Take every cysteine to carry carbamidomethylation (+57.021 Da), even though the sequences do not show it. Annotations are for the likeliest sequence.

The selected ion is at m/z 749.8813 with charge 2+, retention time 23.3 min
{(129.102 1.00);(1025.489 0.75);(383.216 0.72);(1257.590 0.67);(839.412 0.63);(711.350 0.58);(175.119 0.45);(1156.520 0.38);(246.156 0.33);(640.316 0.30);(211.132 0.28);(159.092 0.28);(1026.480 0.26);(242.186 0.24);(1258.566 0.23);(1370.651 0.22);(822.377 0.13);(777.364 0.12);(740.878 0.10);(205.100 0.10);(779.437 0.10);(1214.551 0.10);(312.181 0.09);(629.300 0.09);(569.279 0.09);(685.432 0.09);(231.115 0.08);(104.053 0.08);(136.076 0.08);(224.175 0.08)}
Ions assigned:
175.119 y1 +R
312.181 y2 +H
383.216 y3 +A
569.279 y5 +AD
640.316 y6 +A
711.350 y7 +A
839.412 y8 +Q
1025.489 y9 +W
1156.520 y10 +M
1257.590 y11 +T
629.300 y11++
1370.651 y12 +L
242.186 b2 +KL
822.377 y8-NH3
224.175 b2-H2O
740.878 p-H2O++
104.053 M immonium
159.092 W immonium
Leading candidate: KLTMWQAAADAHR (prob. 0.99)
Elemental formula: C65H103N21O18S | Precursor error: -2.0 ppm | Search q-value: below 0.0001 | Neutral mass: 1497.748 Da

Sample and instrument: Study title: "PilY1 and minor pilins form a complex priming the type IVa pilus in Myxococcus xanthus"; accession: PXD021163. Origin (species): Myxococcus xanthus DK 1622. Sample conditions: strain: DK1622 derivative. Proteins were subjected to digestion with trypsin. Source instrument: Q Exactive.